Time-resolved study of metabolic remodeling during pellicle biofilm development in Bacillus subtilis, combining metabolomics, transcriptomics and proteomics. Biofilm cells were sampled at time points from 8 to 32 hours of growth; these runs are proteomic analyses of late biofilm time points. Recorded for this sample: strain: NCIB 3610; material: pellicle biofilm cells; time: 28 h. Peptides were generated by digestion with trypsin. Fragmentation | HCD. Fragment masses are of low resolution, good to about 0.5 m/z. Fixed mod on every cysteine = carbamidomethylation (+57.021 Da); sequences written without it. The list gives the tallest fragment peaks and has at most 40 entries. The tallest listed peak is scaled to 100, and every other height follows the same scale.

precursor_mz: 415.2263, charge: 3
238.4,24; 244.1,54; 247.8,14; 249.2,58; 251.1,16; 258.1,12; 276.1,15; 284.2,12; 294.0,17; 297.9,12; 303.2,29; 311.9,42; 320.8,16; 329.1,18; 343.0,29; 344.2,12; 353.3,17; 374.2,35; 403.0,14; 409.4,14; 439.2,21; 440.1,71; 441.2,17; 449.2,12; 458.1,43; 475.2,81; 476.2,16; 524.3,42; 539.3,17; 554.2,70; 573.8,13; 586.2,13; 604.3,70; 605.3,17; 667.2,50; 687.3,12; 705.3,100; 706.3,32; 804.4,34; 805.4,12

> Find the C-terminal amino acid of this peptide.
Arginine [R].

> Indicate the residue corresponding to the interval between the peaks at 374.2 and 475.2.
gap=101.0; residue=threonine (T); residue mass=101.0

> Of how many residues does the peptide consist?
11 residues in total.

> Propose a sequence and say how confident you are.
PVDQVTETAKR 99%

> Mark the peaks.
y6 at 705.3, y4 at 475.2, b4 at 440.1, y5 at 604.3, y9++ at 524.3, y3 at 374.2, y7 at 804.4, y6 iso1 at 706.3, y2 at 303.2, y6++ at 353.3, b5 at 539.3, b4 iso1 at 441.2, y5 iso1 at 605.3, b6++ at 320.8, y4 iso1 at 476.2, y7++ at 403.0, precursor-H2O+++ at 409.4, y5-H2O at 586.2, y10++ at 573.8, y7 iso1 at 805.4, y6-H2O at 687.3

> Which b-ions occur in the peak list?
b4, b5 and b6.

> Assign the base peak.
m/z 705.3 corresponds to y6, i.e. the last 6 residues (TETAKR), charge 1+.

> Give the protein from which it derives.
Nitrogen regulatory PII-like protein (nrgB, Q07428), residues 73 to 83.

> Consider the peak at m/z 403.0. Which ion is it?
Assignment for m/z 403.0: y7++, i.e. the last 7 residues (VTETAKR), charge 2+.